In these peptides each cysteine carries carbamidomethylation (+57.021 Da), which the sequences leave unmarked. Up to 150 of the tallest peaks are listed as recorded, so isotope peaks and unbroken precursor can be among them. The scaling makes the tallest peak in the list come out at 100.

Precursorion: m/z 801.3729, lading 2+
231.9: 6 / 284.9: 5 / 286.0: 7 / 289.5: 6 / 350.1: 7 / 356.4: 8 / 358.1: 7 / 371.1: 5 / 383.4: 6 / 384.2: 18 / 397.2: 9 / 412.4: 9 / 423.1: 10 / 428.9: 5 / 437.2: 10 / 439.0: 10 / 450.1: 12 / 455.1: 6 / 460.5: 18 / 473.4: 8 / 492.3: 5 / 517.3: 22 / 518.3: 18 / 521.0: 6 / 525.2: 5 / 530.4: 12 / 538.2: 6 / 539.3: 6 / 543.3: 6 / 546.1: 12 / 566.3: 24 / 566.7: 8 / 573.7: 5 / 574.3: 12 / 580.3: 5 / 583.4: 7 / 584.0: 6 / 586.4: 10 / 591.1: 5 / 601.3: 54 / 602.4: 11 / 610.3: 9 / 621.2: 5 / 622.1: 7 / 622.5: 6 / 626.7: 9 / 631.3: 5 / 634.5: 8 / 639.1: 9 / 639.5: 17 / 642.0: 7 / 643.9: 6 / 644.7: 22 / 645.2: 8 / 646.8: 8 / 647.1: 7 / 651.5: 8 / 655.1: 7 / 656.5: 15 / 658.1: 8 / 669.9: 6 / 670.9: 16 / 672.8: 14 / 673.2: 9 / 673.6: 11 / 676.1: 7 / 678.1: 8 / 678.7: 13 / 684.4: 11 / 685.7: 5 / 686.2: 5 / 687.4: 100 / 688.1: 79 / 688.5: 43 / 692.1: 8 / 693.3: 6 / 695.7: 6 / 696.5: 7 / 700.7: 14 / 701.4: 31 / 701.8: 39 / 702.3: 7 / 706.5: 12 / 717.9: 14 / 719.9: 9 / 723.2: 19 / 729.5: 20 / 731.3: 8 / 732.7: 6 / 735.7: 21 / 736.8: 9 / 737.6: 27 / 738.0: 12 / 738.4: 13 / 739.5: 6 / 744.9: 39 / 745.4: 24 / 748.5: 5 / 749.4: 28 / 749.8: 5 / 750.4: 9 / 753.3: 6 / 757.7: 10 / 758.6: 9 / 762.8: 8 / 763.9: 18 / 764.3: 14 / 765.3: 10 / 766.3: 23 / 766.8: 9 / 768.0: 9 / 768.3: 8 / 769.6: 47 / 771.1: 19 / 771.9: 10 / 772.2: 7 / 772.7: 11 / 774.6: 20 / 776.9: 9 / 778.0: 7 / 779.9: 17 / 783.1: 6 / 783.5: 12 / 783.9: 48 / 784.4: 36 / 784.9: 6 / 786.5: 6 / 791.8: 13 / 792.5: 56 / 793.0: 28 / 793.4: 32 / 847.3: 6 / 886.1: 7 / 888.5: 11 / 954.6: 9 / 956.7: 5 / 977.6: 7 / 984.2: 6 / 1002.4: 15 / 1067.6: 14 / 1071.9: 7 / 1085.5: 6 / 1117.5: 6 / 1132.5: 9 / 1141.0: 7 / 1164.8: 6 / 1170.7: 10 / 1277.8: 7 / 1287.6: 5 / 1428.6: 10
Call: SLGGGGGGGGGSGGGIGGGGGGR
Estimated confidence: confident, 99%
Mods: none | Molecular formula: C60H100N26O26 | Calculated mass: 1600.7302 Da | Error: +0.6 ppm | Protein: KH domain-containing protein At5g56140 (At5g56140, Q9FKT4) | Location: 6-28 | Observed mass: 1600.731 Da | Cleavage: one end was not made by the enzyme
Peak labels:
ion	m/z
y6	460.5
y7	517.3
b8-H2O	525.2
y15++	530.4
b8	543.3
y9	687.4
b11-H2O	696.5
y21++	701.4
b12-H2O or y11-H2O	783.5
prec-H2O++	792.5
y12	888.5
y14	1002.4
b16-H2O	1067.6
b16	1085.5
y19	1287.6

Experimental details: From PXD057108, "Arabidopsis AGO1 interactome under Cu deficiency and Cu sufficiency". The sample was taken from Arabidopsis thaliana. Recorded for this sample: strain: Col-0; material: seedlings; time: 12 days growth; extract: Strep-Tactin affinity purification of TST-AGO1 complexes. Cleaved with trypsin. Run on Orbitrap Fusion, fragmented with CID. Fragment masses are of low resolution, good to about 0.5 m/z.